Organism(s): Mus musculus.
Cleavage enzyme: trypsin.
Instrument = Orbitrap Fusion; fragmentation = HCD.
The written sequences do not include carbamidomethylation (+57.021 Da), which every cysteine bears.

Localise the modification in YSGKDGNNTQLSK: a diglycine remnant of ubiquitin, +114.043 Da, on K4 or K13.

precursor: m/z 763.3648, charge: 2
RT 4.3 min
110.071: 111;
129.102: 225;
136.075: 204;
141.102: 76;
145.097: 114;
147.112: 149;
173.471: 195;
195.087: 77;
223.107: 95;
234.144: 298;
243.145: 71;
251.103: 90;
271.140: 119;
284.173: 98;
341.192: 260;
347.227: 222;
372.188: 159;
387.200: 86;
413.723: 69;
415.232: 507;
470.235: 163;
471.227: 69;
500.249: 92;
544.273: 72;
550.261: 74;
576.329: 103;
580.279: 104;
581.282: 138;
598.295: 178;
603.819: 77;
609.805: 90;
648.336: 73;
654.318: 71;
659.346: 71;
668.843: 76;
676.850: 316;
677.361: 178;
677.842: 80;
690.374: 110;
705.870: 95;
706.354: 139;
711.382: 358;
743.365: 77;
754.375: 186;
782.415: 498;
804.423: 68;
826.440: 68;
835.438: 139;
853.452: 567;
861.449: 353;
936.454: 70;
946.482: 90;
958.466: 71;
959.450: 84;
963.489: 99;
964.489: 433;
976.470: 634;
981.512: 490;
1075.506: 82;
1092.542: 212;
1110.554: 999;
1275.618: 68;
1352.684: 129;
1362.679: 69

The modification sits at K4, so the peptide is YSGK[GG]DGNNTQLSK. ion(s): y2 at 234.144, y8 at 861.449 and y9 at 976.470 | fits: K4 | does not fit: K13.

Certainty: 0.99
Annotated peaks:
| m/z | ion |
|---|---|
| 129.102 | y1-18 |
| 136.075 | Imm-Y |
| 147.112 | y1 |
| 223.107 | a2 |
| 234.144 | y2 |
| 251.103 | b2 |
| 347.227 | y3 |
| 387.200 | int. SGK[GG] |
| 550.261 | b4 |
| 576.329 | y5 |
| 609.805 | y10^2 |
| 690.374 | y6 |
| 754.375 | p-18^2 |
| 804.423 | y7 |
| 861.449 | y8 |
| 958.466 | y9-18 |
| 959.450 | y9-17 |
| 976.470 | y9 |
| 1275.618 | y11 |
| 1362.679 | y12 |